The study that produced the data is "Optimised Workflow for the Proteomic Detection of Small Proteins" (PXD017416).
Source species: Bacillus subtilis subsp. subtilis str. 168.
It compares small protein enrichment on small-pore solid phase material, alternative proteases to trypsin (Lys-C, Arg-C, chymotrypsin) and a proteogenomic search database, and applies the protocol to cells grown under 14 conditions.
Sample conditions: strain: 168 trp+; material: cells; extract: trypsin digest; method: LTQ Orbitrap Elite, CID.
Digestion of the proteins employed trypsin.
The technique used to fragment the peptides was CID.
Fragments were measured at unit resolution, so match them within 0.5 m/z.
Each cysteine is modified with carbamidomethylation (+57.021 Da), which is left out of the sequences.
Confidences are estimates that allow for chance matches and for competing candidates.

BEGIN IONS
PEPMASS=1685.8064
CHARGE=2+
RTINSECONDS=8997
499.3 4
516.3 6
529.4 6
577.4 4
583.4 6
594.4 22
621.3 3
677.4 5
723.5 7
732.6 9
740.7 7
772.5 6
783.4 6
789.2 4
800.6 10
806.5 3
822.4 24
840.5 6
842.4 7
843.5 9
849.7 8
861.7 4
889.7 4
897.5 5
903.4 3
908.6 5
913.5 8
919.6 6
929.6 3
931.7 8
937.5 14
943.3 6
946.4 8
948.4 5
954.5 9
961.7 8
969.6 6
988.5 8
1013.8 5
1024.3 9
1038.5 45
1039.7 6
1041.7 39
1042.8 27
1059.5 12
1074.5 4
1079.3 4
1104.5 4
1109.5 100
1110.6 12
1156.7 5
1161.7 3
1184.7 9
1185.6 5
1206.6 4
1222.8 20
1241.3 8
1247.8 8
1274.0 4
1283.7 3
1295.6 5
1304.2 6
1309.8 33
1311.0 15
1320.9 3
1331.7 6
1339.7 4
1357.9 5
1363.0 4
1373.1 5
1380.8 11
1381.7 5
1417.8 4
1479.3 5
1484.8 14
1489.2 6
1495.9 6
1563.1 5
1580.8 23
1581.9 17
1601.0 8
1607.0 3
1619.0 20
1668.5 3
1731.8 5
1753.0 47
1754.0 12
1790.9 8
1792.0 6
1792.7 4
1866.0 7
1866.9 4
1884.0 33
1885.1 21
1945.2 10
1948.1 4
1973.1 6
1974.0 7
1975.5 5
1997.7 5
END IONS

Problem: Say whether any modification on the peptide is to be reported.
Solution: The answer is no.

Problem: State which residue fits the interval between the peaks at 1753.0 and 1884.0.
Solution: Peak-to-peak difference 131.0; matches methionine (M), residue mass 131.0.

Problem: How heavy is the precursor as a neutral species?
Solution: Neutral mass: 3369.598 Da; formula: (m/z − 1.00728) × 2.

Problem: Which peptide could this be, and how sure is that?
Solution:
#1 GIENVEFAAGAPSLMMGDSLASIATDVEAANYR, probability 0.99

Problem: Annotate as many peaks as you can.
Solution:
594.4	y(5)
723.5	y(6)
822.4	y(7)
937.5	y(8)
1038.5	y(9)
1109.5	y(10)
1222.8	y(11)
1309.8	y(12)
1380.8	y(13)
1580.8	y(15)
1753.0	y(17)
1884.0	y(18)
1479.3	y(29)^2
1601.0	y(31)^2
931.7	b(9)
988.5	b(10)
1059.5	b(11)
1156.7	b(12)
1619.0	b(16)
1790.9	b(18)
577.4	y(5)-17
919.6	y(8)-18
1866.0	y(18)-18
772.5	b(7)-17
842.4	b(8)-18
843.5	b(8)-17
913.5	b(9)-18
1041.7	b(11)-18
1339.7	b(14)-17
1973.1	b(20)-18
1042.8	b(11)-18 iso1
1110.6	y(10) iso1
1311.0	y(12) iso1
1381.7	y(13) iso1
1581.9	y(15) iso1
1754.0	y(17) iso1
1792.0	b(18) iso1
1885.1	y(18) iso1

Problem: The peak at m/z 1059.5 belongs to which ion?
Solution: mz=1059.5; ion=b(11); description=the first 11 residues (GIENVEFAAGA), charge 1+

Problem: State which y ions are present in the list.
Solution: y5, y6, y7, y8, y9, y10, y11, y12, y13, y15, y17, y18, y29 and y31.

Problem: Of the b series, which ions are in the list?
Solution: b9, b10, b11, b12, b16 and b18.

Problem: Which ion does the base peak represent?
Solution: What appears at m/z 1109.5 is y(10), namely the last 10 residues (ATDVEAANYR), charge 1+.